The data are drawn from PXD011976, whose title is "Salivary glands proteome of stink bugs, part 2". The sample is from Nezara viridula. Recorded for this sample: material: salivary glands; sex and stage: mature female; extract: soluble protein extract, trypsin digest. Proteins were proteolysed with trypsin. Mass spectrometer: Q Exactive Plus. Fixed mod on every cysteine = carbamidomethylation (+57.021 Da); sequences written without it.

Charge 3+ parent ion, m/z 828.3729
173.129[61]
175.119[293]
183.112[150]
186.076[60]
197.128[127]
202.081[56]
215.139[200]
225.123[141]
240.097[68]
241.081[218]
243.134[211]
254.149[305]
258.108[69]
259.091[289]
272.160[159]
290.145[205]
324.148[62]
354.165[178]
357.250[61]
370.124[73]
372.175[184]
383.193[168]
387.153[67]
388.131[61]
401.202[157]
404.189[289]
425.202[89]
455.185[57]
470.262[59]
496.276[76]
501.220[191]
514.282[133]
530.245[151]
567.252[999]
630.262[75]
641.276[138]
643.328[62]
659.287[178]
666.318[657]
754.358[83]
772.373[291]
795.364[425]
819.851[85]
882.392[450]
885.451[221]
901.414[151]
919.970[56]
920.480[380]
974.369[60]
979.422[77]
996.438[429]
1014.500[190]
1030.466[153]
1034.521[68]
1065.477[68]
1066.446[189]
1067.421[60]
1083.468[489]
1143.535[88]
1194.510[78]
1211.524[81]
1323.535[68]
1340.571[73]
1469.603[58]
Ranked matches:
  ISALEEELEEEQSNSEVYNDR | 98%
Mods: none; Share of listed intensity explained: 79%; Protein: Myosin motor domain-containing protein (NEZAVI_LOCUS5742, A0A9P0EHI9); Location: 1533-1553; Stretches of unproven order: I1-A3, L4-E5
What each peak is: {"y1 +R": 175.119, "y2 +D": 290.145, "y3 +N": 404.189, "y4 +Y": 567.252, "y5 +V": 666.318, "y6 +E": 795.364, "y7 +S": 882.392, "y8 +N": 996.438, "y9 +S": 1083.468, "y10 +Q": 1211.524, "y11 +E": 1340.571, "y12 +E": 1469.603, "b3 +ISA": 272.160, "b5 +LE": 514.282, "b6 +E": 643.328, "b7 +E": 772.373, "b8 +L": 885.451, "b9 +E": 1014.500, "b10 +E": 1143.535, "y9-NH3": 1066.446, "y10-NH3": 1194.510, "y11-NH3": 1323.535, "b2-H2O": 183.112, "b3-H2O": 254.149, "b5-H2O": 496.276, "b7-H2O": 754.358, "a2": 173.129, "internal SN": 202.081, "internal LE-CO": 215.139, "internal LE-H2O": 225.123, "internal EQ-H2O": 240.097, "internal EE-H2O": 241.081, "internal LE": 243.134, "internal EQ": 258.108, "internal EE": 259.091, "internal LEE-H2O": 354.165, "internal EEE-H2O": 370.124, "internal LEE": 372.175, "internal EEQ": 387.153, "internal EEE": 388.131, "internal SALE": 401.202, "internal LEEE": 501.220}